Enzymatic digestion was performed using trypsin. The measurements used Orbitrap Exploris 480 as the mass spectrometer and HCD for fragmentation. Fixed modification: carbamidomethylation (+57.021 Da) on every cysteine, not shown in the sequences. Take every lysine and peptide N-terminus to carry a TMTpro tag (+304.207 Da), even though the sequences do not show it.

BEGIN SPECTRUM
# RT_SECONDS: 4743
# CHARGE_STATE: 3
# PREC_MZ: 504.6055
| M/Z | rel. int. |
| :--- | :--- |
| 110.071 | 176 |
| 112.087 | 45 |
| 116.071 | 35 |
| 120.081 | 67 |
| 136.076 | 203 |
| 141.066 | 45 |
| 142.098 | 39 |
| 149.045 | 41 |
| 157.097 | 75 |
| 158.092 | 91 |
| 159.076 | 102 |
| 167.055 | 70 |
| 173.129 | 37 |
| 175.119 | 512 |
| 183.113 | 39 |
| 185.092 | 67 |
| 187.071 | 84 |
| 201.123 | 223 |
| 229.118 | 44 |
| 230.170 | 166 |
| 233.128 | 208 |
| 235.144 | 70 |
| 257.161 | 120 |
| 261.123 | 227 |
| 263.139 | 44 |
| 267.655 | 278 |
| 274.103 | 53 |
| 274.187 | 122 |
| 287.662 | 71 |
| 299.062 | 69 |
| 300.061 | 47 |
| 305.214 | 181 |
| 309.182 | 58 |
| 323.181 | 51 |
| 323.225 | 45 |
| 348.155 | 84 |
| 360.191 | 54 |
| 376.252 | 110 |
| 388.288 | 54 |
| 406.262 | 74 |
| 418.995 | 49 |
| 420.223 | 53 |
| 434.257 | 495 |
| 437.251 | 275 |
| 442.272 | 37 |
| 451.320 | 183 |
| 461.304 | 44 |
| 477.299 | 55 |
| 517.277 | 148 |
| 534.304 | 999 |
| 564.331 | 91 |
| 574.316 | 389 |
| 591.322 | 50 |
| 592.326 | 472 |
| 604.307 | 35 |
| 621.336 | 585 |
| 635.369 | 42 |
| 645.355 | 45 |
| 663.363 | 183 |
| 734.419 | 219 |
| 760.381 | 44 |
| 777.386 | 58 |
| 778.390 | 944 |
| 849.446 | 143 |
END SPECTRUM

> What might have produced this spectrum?
EASADLSPYVR, probability 0.99

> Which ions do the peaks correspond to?
534.30 is y4 | 778.39 is b5 | 621.34 is y5 | 175.12 is y1 | 434.26 is b1 | 592.33 is b3 | 574.32 is b3-H2O | 267.66 is y4++ | 437.25 is y3 | 261.12 is int. PY | 201.12 is int. LS | 734.42 is y6 | 233.13 is int. PY-CO | 136.08 is imm Y | 663.36 is b4 | 305.21 is cleaved tag | 517.28 is y4-NH3 | 849.45 is y7 | 274.19 is y2 | 257.16 is y2-NH3 | 159.08 is int. AS | 158.09 is y1-NH3 | 564.33 is a3 | 187.07 is int. AD | 348.16 is int. SPY | 157.10 is int. SP-CO | 406.26 is a1 | 235.14 is int. YV-CO | 185.09 is int. SP | 477.30 is a2 | 360.19 is y10+++ | 420.22 is y3-NH3 | 274.10 is int. SAD | 141.07 is int. AS-H2O | 645.36 is b4-H2O | 112.09 is imm R-NH3 | 760.38 is b5-H2O | 263.14 is int. YV | 229.12 is int. DL | 635.37 is a4 | 183.11 is int. LS-H2O | 173.13 is int. LS-CO | 604.31 is y5-NH3